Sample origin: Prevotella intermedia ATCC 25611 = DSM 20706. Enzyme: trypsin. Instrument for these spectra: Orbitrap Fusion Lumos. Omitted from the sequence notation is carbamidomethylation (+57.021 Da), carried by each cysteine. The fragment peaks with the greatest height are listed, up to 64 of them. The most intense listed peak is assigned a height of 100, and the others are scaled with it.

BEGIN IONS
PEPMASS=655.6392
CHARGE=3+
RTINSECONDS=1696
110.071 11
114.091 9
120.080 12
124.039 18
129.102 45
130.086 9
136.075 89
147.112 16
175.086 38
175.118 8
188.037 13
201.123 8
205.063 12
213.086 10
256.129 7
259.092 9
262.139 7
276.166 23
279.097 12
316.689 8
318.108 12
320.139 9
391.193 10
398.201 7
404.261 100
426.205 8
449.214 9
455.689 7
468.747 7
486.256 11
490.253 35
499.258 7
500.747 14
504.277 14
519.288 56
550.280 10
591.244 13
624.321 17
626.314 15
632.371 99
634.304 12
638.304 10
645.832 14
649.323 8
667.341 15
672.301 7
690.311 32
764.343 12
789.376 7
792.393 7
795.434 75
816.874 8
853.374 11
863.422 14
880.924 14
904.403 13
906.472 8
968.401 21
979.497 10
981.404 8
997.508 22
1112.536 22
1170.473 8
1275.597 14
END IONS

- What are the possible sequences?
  {"GM(ox)KEEVYDW(ox)YLDTRK": 0.90}

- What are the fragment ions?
  y_1-H2O (129.102), y_1-NH3 (130.086), Imm-Y (136.075), y_1 (147.112), b_2 (205.063), int EE (259.092), int YD (279.097), y_5^2 (316.689), int DW(ox) (318.108), b_4-CH4SO (398.201), y_3 (404.261), int KEEV (486.256), y_7-H2O^2 (490.253), y_7^2 (499.258), y_4 (519.288), b_5 (591.244), b_6-CH4SO (626.314), y_5 (632.371), p-CH4SO^3 (634.304), y_9^2 (638.304), b_6-H2O (672.301), b_6 (690.311), b_7-CH4SO (789.376), y_6 (795.434), y_12^2 (816.874), b_7 (853.374), y_13^2 (880.924), b_8-CH4SO (904.403), b_8 (968.401), y_7-H2O (979.497), y_7 (997.508), y_8 (1112.536), b_9 (1170.473), y_9 (1275.597)

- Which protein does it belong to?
  Asparagine--tRNA ligase (asnS, A0A2M8TUD0), residues 492 to 506.

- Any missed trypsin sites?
  2 (after K3 and R14).